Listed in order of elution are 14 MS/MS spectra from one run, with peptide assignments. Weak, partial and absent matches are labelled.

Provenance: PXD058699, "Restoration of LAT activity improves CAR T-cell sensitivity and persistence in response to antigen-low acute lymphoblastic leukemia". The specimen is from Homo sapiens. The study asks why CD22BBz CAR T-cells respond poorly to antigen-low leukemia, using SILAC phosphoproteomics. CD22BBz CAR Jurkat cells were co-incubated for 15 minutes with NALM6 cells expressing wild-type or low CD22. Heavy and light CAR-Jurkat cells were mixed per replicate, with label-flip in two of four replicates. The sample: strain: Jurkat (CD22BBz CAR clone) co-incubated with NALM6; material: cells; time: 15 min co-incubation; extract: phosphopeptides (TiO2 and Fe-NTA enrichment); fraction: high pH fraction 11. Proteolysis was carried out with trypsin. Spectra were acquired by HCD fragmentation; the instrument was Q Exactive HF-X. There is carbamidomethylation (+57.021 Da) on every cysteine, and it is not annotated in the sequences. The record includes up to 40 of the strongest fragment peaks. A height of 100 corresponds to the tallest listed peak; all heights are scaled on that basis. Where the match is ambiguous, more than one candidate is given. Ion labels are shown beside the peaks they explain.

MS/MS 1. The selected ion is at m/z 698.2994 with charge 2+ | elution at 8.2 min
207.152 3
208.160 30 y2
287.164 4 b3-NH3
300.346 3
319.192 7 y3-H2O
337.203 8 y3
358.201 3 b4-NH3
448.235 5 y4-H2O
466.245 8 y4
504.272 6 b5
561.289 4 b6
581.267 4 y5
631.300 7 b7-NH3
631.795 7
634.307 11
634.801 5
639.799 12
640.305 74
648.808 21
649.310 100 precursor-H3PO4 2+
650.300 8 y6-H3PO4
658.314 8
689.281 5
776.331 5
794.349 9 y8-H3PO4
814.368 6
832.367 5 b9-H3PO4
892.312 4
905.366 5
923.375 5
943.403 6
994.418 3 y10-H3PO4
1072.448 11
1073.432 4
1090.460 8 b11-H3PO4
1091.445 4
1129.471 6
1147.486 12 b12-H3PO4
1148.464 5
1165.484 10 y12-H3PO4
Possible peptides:
1. K[+4.0251]GNAEGSS[+79.9663]DEEGK[+4.0251] (85%)
2. K[+4.0251]GNAEGS[+79.9663]SDEEGK[+4.0251] (15%)
The site of the modification is ambiguous.
Residues whose order the peaks leave open: K1-E5, S7-S8, G12-K13

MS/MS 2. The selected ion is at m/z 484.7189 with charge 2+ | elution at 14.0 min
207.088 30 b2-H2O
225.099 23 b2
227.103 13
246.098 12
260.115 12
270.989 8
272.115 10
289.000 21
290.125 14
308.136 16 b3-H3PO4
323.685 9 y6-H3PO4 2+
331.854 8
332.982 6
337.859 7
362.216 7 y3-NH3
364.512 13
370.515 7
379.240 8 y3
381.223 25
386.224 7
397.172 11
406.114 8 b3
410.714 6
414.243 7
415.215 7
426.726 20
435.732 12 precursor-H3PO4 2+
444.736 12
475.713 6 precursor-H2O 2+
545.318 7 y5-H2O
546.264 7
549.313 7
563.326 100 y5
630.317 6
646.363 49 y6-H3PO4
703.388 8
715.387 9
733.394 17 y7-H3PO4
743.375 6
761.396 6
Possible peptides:
1. HST[+79.9663]PSPTR[+6.0201] (95%)
Residues whose order the peaks leave open: H1-S2, P4-S5, P6-R8

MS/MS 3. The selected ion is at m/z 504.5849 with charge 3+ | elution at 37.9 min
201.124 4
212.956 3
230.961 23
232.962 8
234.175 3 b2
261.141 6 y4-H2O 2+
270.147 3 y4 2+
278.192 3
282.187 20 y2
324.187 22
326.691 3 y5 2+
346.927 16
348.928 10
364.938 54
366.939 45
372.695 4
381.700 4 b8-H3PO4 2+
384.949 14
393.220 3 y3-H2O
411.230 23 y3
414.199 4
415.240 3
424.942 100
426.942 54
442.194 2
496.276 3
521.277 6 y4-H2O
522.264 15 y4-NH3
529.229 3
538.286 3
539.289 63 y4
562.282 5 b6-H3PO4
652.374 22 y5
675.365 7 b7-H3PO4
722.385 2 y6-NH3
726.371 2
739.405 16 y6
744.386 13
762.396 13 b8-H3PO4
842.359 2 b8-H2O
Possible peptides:
1. TK[+4.0251]DSGS[+79.9663]ISLQETR[+6.0201] (55%)
2. TK[+4.0251]DS[+79.9663]GSISLQETR[+6.0201] (40%)
The site of the modification is ambiguous.

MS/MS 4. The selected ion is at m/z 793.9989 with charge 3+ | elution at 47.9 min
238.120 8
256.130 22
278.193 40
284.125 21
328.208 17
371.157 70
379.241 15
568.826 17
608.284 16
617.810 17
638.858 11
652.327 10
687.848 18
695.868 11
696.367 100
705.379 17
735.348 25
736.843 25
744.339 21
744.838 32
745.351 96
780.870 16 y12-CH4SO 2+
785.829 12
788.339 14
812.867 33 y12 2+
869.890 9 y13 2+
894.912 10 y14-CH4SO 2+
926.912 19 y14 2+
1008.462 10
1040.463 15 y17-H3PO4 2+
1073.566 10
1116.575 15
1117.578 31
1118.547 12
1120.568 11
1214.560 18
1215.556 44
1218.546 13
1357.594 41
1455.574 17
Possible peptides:
1. TTS[+79.9663]SANNPNLM[+15.9949]YQDECDR[+6.0201]R[+6.0201] (25%)
2. TTSS[+79.9663]ANNPNLM[+15.9949]YQDECDR[+6.0201]R[+6.0201] (25%)
3. something else (50%)
The site of the modification is ambiguous.

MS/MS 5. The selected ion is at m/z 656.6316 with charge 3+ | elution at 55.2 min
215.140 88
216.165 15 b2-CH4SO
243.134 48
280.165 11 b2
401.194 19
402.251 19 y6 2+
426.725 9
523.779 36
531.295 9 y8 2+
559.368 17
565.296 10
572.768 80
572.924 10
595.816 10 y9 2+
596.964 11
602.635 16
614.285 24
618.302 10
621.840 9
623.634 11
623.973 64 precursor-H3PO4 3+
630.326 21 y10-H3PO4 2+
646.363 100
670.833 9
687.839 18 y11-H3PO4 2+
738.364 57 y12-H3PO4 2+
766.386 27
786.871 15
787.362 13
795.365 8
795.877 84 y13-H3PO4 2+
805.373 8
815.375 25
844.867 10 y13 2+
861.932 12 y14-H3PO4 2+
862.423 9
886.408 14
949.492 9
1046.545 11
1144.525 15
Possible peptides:
1. M[+15.9949]K[+4.0251]DTDS[+79.9663]EEEIR[+6.0201]EAFR[+6.0201] (99%)
Residues whose order the peaks leave open: M1-K2, D3-S6, I10-R15

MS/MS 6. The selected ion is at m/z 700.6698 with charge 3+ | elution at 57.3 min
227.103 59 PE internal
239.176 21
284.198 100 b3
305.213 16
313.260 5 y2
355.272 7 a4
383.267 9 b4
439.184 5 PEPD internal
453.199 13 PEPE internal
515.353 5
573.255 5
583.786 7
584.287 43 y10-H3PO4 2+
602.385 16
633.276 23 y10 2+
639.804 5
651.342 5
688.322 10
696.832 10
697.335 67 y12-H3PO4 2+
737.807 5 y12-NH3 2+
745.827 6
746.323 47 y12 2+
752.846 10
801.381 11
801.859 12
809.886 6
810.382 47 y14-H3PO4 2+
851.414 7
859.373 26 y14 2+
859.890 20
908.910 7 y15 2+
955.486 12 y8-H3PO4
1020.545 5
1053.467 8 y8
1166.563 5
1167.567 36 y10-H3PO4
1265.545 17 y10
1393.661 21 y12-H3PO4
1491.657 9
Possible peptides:
1. ALVVPEPEPDSDS[+79.9663]NQER[+6.0201]K[+4.0251] (75%)
2. ALVVPEPEPDS[+79.9663]DSNQER[+6.0201]K[+4.0251] (10%)
The site of the modification is ambiguous.

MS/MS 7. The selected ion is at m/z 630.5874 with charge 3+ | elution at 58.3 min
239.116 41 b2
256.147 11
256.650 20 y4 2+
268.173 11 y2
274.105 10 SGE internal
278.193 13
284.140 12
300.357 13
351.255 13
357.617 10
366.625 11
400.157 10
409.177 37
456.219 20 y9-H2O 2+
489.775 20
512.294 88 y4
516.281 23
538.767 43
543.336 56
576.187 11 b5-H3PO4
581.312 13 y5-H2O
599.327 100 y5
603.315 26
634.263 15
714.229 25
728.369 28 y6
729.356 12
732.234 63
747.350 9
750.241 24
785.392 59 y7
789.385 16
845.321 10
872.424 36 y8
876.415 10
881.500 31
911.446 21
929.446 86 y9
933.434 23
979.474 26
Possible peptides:
1. THS[+79.9663]TS[+79.9663]SSLGSGESPFSR[+6.0201] (20%)
2. THS[+79.9663]TSS[+79.9663]SLGSGESPFSR[+6.0201] (15%)
3. THS[+79.9663]TSSS[+79.9663]LGSGESPFSR[+6.0201] (15%)
4. THSTS[+79.9663]S[+79.9663]SLGSGESPFSR[+6.0201] (10%)
5. something else (40%)
The site of the modification is ambiguous.

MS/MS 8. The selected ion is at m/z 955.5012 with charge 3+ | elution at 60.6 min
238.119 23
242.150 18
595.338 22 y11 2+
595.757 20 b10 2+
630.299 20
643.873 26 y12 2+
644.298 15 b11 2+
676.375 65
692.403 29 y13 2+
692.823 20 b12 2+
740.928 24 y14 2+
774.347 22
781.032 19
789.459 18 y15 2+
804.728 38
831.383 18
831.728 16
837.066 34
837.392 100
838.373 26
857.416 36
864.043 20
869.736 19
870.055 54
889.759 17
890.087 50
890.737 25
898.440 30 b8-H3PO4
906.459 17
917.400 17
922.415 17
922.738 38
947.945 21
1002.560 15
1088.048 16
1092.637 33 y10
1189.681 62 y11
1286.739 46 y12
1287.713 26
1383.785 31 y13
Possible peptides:
1. VISHDR[+6.0201]DS[+79.9663]PPPPPPPPPPPQPQPSLK[+4.0251] (75%)
2. VIS[+79.9663]HDR[+6.0201]DSPPPPPPPPPPPQPQPSLK[+4.0251] (15%)
The site of the modification is ambiguous.

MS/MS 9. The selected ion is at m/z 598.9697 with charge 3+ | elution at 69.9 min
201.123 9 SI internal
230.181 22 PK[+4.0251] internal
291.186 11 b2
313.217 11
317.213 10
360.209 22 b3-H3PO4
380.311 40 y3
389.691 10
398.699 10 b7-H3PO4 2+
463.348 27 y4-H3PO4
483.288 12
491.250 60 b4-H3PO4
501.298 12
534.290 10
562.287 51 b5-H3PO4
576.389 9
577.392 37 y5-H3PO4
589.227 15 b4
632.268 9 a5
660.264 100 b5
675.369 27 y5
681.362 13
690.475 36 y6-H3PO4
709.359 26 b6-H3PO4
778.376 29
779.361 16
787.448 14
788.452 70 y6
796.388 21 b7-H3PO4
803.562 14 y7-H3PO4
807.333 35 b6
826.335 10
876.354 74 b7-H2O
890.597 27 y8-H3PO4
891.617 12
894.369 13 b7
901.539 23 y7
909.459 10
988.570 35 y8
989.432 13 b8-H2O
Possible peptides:
1. R[+6.0201]QS[+79.9663]MAFSILNT[+79.9663]PK[+4.0251]K[+4.0251] (99%)
Residues whose order the peaks leave open: R1-Q2, S3-M4, N10-T11, P12-K14

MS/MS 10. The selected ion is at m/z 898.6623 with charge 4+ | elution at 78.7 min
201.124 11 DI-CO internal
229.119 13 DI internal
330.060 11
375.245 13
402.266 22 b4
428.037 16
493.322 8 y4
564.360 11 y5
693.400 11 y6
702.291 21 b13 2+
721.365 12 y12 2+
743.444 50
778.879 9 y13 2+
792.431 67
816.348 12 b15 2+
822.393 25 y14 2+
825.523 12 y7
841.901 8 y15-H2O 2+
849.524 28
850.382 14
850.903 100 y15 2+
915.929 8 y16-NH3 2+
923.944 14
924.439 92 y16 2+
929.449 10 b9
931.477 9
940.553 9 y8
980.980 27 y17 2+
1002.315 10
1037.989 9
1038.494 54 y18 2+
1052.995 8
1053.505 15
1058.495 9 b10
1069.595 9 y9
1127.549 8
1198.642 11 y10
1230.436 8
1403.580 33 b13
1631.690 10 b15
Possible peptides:
1. K[+4.0251]PATPAEDDEDDDIDLFGSDNEEEDK[+4.0251]EAAQLR[+6.0201] (99%)
Residues whose order the peaks leave open: K1-T4, P5-D9, N21-E22, A29-R32

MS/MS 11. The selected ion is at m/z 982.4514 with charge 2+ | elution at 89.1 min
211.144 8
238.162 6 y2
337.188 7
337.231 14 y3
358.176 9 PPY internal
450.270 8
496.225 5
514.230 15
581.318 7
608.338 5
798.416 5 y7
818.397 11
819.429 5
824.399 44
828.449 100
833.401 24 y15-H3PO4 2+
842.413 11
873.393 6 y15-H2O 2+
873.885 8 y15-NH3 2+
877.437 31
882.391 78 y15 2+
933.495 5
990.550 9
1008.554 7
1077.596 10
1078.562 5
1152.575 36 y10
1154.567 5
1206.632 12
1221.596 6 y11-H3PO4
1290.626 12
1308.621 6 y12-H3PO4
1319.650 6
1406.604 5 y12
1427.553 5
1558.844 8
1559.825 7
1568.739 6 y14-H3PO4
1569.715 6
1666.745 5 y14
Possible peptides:
1. LSPPYSS[+79.9663]PQEFAQDVGR[+6.0201] (90%)
Residues whose order the peaks leave open: L1-S2, P4-Y5, S6-S7, P8-E10, F11-D14, G16-R17

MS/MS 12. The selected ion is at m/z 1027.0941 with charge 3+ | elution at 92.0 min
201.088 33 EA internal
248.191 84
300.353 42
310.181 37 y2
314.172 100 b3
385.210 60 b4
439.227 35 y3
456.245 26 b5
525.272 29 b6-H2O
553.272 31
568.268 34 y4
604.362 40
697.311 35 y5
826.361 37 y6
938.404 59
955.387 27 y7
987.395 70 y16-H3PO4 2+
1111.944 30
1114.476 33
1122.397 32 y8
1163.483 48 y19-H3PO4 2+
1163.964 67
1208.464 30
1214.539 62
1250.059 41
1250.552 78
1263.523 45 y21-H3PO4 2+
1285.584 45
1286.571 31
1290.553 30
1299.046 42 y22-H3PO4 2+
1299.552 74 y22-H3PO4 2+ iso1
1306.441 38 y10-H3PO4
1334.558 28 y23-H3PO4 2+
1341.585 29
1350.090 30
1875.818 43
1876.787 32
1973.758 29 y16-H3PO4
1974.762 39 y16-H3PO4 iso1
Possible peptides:
1. ALEAASLSQHPPSLCIS[+79.9663]DS[+79.9663]EEEEEER[+6.0201] (98%)
Residues whose order the peaks leave open: A1-E3, S6-D18, E25-R26

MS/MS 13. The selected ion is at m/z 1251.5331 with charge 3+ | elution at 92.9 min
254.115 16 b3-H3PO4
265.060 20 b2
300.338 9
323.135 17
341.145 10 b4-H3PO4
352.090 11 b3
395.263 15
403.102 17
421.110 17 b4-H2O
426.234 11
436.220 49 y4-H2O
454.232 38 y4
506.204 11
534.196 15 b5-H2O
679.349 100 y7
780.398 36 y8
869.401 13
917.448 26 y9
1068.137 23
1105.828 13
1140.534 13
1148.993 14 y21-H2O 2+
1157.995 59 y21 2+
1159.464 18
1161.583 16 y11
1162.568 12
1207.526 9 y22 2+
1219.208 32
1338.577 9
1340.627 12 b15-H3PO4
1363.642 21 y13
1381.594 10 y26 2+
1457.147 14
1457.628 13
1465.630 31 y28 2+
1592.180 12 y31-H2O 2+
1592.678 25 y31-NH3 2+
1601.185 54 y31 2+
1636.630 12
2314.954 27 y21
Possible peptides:
1. S[+79.9663]PSSLPSSPASSSSVPFSTDCEDSDMLHTPGAASDR[+6.0201] (75%)
2. SPS[+79.9663]SLPSSPASSSSVPFSTDCEDSDMLHTPGAASDR[+6.0201] (10%)
The site of the modification is ambiguous.

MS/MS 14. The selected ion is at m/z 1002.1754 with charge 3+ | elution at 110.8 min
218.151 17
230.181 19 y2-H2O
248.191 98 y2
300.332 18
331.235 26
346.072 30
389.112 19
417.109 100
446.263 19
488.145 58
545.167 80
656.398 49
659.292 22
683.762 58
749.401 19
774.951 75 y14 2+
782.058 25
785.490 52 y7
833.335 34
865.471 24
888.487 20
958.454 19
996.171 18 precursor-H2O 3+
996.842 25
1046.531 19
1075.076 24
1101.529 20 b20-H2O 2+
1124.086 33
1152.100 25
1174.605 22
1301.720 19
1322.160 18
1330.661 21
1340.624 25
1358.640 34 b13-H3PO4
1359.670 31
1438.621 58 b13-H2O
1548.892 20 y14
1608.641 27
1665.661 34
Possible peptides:
1. ENS[+79.9663]PAAFPDR[+6.0201]EGVPPTALFHPMPVLPK[+4.0251] (60%)
2. something else (40%)